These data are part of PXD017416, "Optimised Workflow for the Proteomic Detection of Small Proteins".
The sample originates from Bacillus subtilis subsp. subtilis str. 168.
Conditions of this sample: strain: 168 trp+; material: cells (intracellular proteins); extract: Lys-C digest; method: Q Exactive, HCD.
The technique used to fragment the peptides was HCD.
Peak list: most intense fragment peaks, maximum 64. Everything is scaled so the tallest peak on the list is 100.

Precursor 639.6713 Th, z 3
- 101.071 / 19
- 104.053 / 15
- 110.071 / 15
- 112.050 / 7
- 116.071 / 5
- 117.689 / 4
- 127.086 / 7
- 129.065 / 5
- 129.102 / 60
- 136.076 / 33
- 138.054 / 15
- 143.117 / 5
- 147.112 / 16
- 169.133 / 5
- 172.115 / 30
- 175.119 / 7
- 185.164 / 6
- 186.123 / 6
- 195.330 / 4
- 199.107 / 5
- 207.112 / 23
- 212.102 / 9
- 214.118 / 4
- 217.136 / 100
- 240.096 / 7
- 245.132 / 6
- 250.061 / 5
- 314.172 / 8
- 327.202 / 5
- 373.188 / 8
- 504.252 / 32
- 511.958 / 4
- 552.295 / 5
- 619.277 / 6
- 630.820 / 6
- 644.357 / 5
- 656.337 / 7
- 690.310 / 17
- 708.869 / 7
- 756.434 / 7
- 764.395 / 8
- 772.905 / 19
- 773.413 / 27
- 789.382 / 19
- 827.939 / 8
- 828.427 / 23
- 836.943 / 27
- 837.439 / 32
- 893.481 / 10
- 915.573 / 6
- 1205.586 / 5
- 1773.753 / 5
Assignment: MIQQETRLKVADNSGAR (almost certain, 99%)
Chemical formula: C78H137N27O27S | Calculated monoisotopic mass: 1915.9898 Da | Backbone bonds with an ion: 11 of 16 | Organism: Bacillus subtilis | Measured neutral mass: 1915.992 Da | Order taken from the database: T6-K9, S14-A16
Ions assigned: Q immonium at 101.071, M immonium at 104.053, int(GA) at 129.065, y1 at 175.119, a2 at 217.136, b2 at 245.132, b3 at 373.188, y5 at 504.252, y6 at 619.277, y12(2+) at 644.357, y7 at 690.310, y13(2+) at 708.869, b13(2+) at 764.395, y14(2+) at 772.905, y14(2+) iso1 at 773.413, y8 at 789.382, y15-H2O(2+) at 827.939, y15-NH3(2+) at 828.427, y15(2+) at 836.943, y15(2+) iso1 at 837.439, y16(2+) at 893.481